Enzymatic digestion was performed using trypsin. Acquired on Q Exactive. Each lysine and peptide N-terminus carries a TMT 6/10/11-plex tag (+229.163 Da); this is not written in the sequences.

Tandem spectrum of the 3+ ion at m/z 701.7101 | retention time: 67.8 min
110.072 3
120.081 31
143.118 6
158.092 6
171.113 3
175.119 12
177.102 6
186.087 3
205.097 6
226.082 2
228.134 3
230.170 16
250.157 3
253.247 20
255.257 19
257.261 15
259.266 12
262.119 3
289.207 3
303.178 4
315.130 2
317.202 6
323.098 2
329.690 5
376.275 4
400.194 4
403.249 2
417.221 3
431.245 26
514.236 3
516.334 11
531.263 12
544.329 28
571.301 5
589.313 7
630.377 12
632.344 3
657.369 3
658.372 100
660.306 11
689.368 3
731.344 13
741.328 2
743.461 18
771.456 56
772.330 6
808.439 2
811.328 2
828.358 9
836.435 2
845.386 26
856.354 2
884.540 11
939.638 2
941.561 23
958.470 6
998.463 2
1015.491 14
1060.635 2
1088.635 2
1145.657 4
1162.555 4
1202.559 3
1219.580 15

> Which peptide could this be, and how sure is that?
SNLNLLGFGINAENNQR - 99%

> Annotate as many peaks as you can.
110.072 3 ?
120.081 31 F immonium
143.118 6 int(LG-CO)
158.092 6 y1-NH3
171.113 3 int(LG)
175.119 12 y1
177.102 6 int(GF-CO)
186.087 3 int(NA)
205.097 6 int(GF)
226.082 2 ?
228.134 3 int(NL)
230.170 16 intact tag
250.157 3 ?
253.247 20 ?
255.257 19 ?
257.261 15 ?
259.266 12 ?
262.119 3 int(GFG)
289.207 3 a1
303.178 4 y2
315.130 2 int(NAE)
317.202 6 b1
323.098 2 ?
329.690 5 ?
376.275 4 ?
400.194 4 y3-NH3
403.249 2 a2
417.221 3 y3
431.245 26 b2
514.236 3 y4-NH3
516.334 11 a3
531.263 12 y4
544.329 28 b3
571.301 5 ?
589.313 7 ?
630.377 12 a4
632.344 3 ?
657.369 3 ?
658.372 100 b4
660.306 11 y5
689.368 3 ?
731.344 13 y6
741.328 2 ?
743.461 18 a5
771.456 56 b5
772.330 6 ?
808.439 2 ?
811.328 2 ?
828.358 9 y7-NH3
836.435 2 ?
845.386 26 y7
856.354 2 ?
884.540 11 b6
939.638 2 ?
941.561 23 b7
958.470 6 y8
998.463 2 y9-NH3
1015.491 14 y9
1060.635 2 a8
1088.635 2 b8
1145.657 4 b9
1162.555 4 y10
1202.559 3 y11-NH3
1219.580 15 y11

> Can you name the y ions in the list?
y1, y2, y3, y4, y5, y6, y7, y8, y9, y10 and y11.